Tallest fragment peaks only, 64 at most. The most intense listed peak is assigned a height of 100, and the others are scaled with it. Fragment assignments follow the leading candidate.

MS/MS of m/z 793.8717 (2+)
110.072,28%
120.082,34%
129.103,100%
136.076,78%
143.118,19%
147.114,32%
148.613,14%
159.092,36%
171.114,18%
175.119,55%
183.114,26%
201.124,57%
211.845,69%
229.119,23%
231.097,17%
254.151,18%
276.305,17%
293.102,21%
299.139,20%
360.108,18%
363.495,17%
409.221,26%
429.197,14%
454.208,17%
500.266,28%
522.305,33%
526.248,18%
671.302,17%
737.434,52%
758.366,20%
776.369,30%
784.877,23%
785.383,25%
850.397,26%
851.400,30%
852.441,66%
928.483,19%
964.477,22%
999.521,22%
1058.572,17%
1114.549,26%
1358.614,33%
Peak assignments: 175.12 -> y1 +R | 409.22 -> y3 +SF | 522.31 -> y4 +L | 737.43 -> y6 +SK | 852.44 -> y7 +D | 999.52 -> y8 +F | 500.27 -> y8²⁺ | 1114.55 -> y9 +D | 1358.61 -> y11 +DE | 229.12 -> b2 +EV | 671.30 -> y11-NH3²⁺ | 201.12 -> a2 | 784.88 -> precursor-H2O²⁺ | 120.08 -> immonium F | 785.38 -> precursor-H2O²⁺ M+1
Assignment: EVDEDFDSKLSFR (0.99)
Molecular formula: C69H103N17O26
Monoisotopic mass: 1585.7260 Da
Precursor error: +1.8 ppm
Explained intensity: 41%
Backbone bonds with an ion: 8 of 12
Protein's organism: Homo sapiens
Measured neutral mass: 1585.729 Da
Order not fixed by the main ion series: E1-V2, D3-E4, S8-K9, S11-F12

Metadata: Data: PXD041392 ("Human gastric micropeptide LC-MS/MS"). Species of origin: Homo sapiens. Protein digestion was performed with trypsin. Spectra from Orbitrap Fusion Lumos.